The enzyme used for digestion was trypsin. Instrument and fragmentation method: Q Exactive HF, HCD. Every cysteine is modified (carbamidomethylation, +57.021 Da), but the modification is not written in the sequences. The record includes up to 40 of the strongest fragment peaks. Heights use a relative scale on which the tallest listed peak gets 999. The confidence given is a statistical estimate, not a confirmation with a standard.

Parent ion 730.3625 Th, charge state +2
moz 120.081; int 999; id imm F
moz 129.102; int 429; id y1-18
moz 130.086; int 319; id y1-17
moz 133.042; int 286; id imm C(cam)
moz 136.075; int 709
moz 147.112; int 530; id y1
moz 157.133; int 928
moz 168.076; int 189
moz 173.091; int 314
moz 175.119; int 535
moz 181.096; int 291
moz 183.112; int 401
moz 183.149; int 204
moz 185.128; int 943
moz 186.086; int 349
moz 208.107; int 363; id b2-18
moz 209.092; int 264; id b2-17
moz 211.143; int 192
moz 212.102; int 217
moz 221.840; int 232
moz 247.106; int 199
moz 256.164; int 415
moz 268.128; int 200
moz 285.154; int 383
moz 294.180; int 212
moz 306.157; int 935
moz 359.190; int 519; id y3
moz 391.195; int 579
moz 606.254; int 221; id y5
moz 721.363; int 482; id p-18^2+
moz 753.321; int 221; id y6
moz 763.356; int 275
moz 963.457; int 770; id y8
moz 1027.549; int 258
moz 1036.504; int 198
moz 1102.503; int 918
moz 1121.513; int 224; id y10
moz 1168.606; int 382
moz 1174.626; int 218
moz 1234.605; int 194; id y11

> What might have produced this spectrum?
{"QPISAPLFSCPDK": "99%"}

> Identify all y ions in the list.
y1, y3, y5, y6, y8, y10 and y11.

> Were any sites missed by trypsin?
Count: 0.